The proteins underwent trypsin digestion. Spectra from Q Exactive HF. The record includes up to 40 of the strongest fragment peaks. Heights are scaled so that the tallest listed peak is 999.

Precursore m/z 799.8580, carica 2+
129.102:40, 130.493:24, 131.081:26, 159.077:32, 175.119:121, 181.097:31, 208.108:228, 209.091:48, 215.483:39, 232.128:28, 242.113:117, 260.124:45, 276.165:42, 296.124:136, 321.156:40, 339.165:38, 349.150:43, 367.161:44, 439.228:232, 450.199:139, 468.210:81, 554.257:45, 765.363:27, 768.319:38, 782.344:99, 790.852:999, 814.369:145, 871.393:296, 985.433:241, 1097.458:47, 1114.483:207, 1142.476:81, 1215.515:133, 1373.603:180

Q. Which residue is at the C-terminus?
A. R = arginine.

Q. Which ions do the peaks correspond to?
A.
m/z 175.12: y1 +R
m/z 276.17: y2 +T
m/z 439.23: y3 +Y
m/z 554.26: y4 +D
m/z 814.37: y6 +PY
m/z 871.39: y7 +G
m/z 985.43: y8 +N
m/z 1114.48: y9 +E
m/z 1215.52: y10 +T
m/z 1373.60: y12 +SA
m/z 1097.46: y9-NH3
m/z 208.11: b2-H2O
m/z 209.09: b2-NH3
m/z 296.12: b3-NH3
m/z 367.16: b4-NH3
m/z 468.21: b5-NH3
m/z 768.32: b8-NH3
m/z 1142.48: b11-H2O
m/z 790.85: precursor-H2O++
m/z 131.08: int. SA-CO
m/z 159.08: int. SA
m/z 242.11: int. SAT-H2O
m/z 260.12: int. SAT

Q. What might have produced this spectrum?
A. QPSATENGPYDYTR
Est. probability: 0.99
Other candidates: none found

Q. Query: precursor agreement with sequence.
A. Compared with the calculated m/z (799.8577), the error amounts to +0.4 ppm.

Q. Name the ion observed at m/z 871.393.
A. m/z 871.393, ion y7, the last 7 residues (GPYDYTR), charge 1+.